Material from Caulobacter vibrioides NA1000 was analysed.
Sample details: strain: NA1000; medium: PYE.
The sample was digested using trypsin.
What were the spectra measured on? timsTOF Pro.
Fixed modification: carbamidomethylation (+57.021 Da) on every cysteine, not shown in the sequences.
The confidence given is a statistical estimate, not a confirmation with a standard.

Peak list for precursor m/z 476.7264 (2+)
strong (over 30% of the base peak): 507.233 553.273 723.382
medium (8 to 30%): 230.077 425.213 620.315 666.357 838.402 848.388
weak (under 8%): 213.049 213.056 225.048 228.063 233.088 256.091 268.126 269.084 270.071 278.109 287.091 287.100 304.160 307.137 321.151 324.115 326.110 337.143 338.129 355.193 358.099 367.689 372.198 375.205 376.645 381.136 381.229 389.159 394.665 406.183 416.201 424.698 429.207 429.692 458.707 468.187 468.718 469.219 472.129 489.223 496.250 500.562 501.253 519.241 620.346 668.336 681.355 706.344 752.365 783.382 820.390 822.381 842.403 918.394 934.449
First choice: NDGLGASYR [0.99]
Modifications: none; Formula: C39H61N13O15; Calculated monoisotopic mass: 951.4410 Da; Precursor error: -2.9 ppm; Explained intensity: 52%; Cleavages seen: 6 of 8; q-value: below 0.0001; Source protein: Elongation factor G (fusA, B8H414); Residues: 188-196; Taxon: Caulobacter vibrioides; Precursor neutral mass: 951.438 Da; Order taken from the database: S7-R9
Peak labels:
| m/z | ion |
|---|---|
| 213.049 | b2-NH3 |
| 230.077 | b2 |
| 269.084 | b3-H2O |
| 270.071 | b3-NH3 |
| 287.100 | b3 |
| 321.151 | y2-NH3 |
| 425.213 | y3 |
| 496.250 | y4 |
| 553.273 | y5 |
| 666.357 | y6 |
| 706.344 | y7-NH3 |
| 723.382 | y7 |
| 820.390 | y8-H2O |
| 838.402 | y8 |